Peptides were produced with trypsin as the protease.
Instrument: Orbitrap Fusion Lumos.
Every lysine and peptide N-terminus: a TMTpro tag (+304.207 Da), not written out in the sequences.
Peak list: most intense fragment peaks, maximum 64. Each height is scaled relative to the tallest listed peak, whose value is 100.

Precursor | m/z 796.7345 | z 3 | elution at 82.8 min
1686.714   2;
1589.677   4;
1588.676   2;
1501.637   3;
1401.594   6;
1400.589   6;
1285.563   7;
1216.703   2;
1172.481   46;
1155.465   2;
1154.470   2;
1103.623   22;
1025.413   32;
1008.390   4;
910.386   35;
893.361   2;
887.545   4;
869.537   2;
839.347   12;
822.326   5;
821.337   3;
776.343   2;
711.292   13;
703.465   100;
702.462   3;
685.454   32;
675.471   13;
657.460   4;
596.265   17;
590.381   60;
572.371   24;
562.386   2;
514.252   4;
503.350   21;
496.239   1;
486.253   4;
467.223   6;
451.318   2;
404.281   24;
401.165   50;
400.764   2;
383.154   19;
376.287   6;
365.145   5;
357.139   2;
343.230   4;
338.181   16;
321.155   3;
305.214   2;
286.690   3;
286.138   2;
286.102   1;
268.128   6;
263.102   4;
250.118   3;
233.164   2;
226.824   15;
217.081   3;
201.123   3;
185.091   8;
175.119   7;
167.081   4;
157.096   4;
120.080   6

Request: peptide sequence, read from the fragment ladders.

At charge 3+, a precursor m/z of 796.7345 gives a neutral mass of 2387.182 Da.

y series, C-terminal end first, starting from the mass of water plus a proton (19.018):
y1 175.119: +156.101 = R
y2 338.181: +163.062 = Y
y3 467.223: +129.042 = E
y4 596.265: +129.042 = E
y5 711.292: +115.027 = D
y6 839.347: +128.055 = Q
y7 910.386: +71.039 = A
y8 1025.413: +115.027 = D
y9 1172.481: +147.068 = F
y10 1285.563: +113.082 = L/I
y11 1400.589: +115.026 = D
y12 1501.637: +101.048 = T
y13 1588.676: +87.039 = S
Gap from the last y ion to MH+: 799.51 = an open gap

We read the b series from the N-terminus, starting from a proton (1.007):
b1 404.281: +403.274 = V with the terminal +304.21
b2 503.350: +99.069 = V
b3 590.381: +87.031 = S
b4 703.465: +113.084 = L/I
b6 887.545: +184.080 = perhaps P + S (order unknown)
b8 1103.623: +216.078 = perhaps C + L/I, or D + T, or E + S (order unknown)
b9 1216.703: +113.080 = L/I

Given the precursor mass, the b ion at 703.465 and the y ion at 1588.676 break bonds that are 97.06 apart: P

With a calculated mass of 2387.182 Da, VVSLPSTDIFDAQDEEYR is the matched peptide. The masses do not tell L from I, so that choice is not read from the ladders.

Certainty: 0.99
Annotated peaks: 703.465 is b4, 590.381 is b3, 401.165 is internal PSTD, 1172.481 is y9, 910.386 is y7, 1025.413 is y8, 685.454 is b4-H2O, 572.371 is b3-H2O, 404.281 is b1, 1103.623 is b8, 503.350 is b2, 596.265 is y4, 338.181 is y2, 675.471 is a4, 711.292 is y5, 839.347 is y6, 185.091 is internal PS, 175.119 is y1, 1285.563 is y10, 467.223 is y3, 1401.594 is y11 13C, 376.287 is a1, 268.128 is internal PST-H2O, 120.080 is imm F, 1400.589 is y11, 822.326 is y6-NH3, 887.545 is b6, 514.252 is internal PSTDI, 1589.677 is y13 13C, 167.081 is internal PS-H2O, 263.102 is internal FD, 157.096 is internal PS-CO, 1008.390 is y8-NH3, 821.337 is y6-H2O, 1501.637 is y12, 321.155 is y2-NH3, 201.123 is internal SL, 217.081 is internal TD, 1155.465 is y9-NH3, 1154.470 is y9-H2O, 286.138 is internal PST, 1588.676 is y13, 305.214 is intact tag, 869.537 is b6-H2O, 562.386 is a3, 893.361 is y7-NH3, 1216.703 is b9